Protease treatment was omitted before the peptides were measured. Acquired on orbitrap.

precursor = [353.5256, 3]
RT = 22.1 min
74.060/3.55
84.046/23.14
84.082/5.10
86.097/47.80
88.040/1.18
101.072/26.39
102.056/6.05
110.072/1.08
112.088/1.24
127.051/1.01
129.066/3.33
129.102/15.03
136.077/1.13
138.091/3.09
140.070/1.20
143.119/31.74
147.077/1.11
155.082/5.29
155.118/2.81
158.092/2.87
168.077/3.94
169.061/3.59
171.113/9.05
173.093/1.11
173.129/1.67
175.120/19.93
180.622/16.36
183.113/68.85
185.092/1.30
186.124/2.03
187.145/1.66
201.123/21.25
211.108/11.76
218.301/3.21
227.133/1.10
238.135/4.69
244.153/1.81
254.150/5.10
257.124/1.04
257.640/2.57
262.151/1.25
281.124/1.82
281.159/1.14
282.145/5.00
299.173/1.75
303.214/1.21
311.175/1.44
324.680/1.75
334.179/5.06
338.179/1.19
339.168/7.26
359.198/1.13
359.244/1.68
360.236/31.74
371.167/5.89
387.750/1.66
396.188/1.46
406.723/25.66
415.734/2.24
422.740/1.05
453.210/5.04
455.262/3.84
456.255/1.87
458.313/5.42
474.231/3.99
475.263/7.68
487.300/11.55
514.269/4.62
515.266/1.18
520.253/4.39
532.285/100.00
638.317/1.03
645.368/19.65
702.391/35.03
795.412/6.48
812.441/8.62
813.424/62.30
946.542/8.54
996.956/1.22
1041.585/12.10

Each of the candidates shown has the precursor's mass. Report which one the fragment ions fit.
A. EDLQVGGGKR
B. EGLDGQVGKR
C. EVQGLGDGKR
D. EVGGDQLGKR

EVQGLGDGKR, option C.

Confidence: very strong
Ion assignments: y_1 175.120, y_2 303.214, y_3 360.236, y_3^2 180.622, y_4 475.263, y_4^2 238.135, y_5 532.285, y_6 645.368, y_7 702.391, y_1-NH3 158.092, y_5-H2O 514.269, y_5-H2O^2 257.640, y_8-H2O 812.441, y_8-NH3 813.424, y_8-H2O^2 406.723, y_9-H2O^2 456.255, b_2-H2O 211.108, b_3-H2O 339.168, b_4-H2O 396.188, a_1 102.056, a_2 201.123, GL-CO internal 143.119, GL internal 171.113, GK internal 186.124, QGL internal 299.173, Imm-E-H2O 84.046, Imm-K-NH3 84.082, Imm-L/I 86.097, Imm-D 88.040, Imm-Q 101.072, Imm-R-NH3 112.088